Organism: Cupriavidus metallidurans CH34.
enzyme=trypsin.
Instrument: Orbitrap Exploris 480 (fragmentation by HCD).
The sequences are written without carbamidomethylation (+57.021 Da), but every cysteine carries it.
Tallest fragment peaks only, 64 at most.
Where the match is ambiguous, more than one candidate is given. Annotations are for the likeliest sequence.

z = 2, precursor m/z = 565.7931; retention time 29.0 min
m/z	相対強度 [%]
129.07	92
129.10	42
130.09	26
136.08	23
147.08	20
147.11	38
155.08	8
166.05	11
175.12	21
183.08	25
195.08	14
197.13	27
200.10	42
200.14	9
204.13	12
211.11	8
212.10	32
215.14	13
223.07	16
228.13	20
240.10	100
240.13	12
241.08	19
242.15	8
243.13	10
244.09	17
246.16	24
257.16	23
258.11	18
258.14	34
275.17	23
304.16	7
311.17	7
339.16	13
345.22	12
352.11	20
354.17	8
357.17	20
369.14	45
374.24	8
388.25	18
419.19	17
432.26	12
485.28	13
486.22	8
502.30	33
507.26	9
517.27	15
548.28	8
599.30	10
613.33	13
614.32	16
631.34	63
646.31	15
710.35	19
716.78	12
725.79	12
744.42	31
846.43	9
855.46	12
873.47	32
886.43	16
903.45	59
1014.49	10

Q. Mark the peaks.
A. 175.12 [y1], 200.14 [a2], 211.11 [b2-NH3], 228.13 [b2], 257.16 [a3], 345.22 [y3], 485.28 [b5], 507.26 [y10-H2O++], 517.27 [y5], 614.32 [b6], 646.31 [y6], 846.43 [y8], 886.43 [y9-NH3], 903.45 [y9], 1014.49 [y10-NH3]

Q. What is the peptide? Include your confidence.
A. VQGSIQ[+0.9840]GDAVR (prob. 90%)
Probably mixed in: EQEIENLQK, charge 2, m/z 565.79; its peaks: 147.11 [y1], 258.11 [b2], 275.17 [y2], 388.25 [y3], 502.30 [y4], 631.34 [y5], 744.42 [y6], 873.47 [y7]